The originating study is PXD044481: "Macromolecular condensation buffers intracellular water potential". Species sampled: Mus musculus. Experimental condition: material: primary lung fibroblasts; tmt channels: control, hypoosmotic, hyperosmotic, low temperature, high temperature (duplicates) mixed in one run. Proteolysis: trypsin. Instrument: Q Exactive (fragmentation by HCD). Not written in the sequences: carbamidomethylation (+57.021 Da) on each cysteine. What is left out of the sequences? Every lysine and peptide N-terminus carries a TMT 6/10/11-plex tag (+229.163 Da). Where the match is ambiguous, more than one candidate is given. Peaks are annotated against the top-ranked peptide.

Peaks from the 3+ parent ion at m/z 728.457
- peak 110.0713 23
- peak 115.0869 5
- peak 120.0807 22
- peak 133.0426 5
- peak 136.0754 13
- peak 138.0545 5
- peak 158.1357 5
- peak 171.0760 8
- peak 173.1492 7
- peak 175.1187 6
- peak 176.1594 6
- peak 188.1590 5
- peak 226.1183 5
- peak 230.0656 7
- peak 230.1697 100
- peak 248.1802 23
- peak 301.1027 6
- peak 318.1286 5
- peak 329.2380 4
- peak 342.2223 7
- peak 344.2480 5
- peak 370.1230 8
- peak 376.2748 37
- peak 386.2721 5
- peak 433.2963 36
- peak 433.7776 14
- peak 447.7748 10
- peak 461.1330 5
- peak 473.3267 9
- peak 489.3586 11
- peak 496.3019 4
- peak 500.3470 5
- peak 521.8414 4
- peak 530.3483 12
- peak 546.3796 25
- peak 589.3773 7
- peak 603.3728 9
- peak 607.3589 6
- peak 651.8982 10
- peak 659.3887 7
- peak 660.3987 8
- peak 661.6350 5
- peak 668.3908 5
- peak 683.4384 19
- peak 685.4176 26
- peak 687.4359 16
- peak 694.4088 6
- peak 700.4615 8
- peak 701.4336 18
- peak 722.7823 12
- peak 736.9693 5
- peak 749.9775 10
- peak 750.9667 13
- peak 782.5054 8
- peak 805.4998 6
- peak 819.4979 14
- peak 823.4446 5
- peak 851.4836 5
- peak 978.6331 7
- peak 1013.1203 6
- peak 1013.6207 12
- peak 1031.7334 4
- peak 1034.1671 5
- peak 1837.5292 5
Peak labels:
376.2748 y1 +K
433.2963 y2 +G
546.3796 y3 +I
683.4384 y4 +H
342.2223 y4^2+
782.5054 y5 +V
978.6331 y7 +PV
749.9775 y9^2+ +KY
386.2721 b1 +R
685.4176 b4 +LAD
521.8414 b5^2+ +K
603.3728 b6^2+ +Y
651.8982 b7^2+ +P
701.4336 b8^2+ +V
750.9667 b9^2+ +V
819.4979 b10^2+ +H
668.3908 b4-17
722.7823 parent-17^3+
110.0713 imm. H
136.0754 imm. Y
230.1697 intact tag
Suggested sequence: RLADKYPVVHIGK (prob. 99%)
Protein: Procollagen-lysine,2-oxoglutarate 5-dioxygenase 2 (Plod2, Q9R0B9)
Residues: 149-161
Neutral mass: 2182.349 Da
Stretches of unproven order: L2-D4